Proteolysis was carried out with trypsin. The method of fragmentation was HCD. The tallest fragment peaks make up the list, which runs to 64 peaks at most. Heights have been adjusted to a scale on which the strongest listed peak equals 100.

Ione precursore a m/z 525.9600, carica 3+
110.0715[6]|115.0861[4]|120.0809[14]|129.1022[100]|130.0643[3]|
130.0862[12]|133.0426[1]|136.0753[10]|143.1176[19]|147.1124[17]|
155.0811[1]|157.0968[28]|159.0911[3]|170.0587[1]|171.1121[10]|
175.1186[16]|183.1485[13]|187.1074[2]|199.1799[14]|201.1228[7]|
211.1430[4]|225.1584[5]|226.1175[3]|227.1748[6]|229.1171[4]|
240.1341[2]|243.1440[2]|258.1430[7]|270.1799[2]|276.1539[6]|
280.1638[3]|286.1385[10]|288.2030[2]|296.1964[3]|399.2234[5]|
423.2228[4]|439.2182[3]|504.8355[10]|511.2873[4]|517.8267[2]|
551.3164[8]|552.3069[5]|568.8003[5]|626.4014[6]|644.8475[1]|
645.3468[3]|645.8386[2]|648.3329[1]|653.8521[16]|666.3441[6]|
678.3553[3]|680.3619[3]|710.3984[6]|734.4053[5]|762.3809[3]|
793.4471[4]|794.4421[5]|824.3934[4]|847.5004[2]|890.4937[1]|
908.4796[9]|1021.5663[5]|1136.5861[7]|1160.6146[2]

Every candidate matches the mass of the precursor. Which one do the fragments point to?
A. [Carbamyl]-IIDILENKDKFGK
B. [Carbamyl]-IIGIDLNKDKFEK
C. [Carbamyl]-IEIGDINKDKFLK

B.

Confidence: high
Marked peaks: immonium F 120.0809, a1+ 129.1022, y1-NH3+ 130.0862, int IG-CO 143.1176, y1+ 147.1124, b1+ 157.0968, int IG 171.1121, int ID-CO 201.1228, int ID 229.1171, int NK 243.1440, y2-H2O+ 258.1430, b2+ 270.1799, y2+ 276.1539, int GID 286.1385, int IGID 399.2234, y3+ 423.2228, y8++ 511.2873, y4+ 551.3164, y9++ 568.8003, y11-H2O++ 644.8475, y11-NH3++ 645.3468, y5-H2O+ 648.3329, y11++ 653.8521, y5+ 666.3441, y12++ 710.3984, y6+ 794.4421, y7+ 908.4796, y8+ 1021.5663, y9+ 1136.5861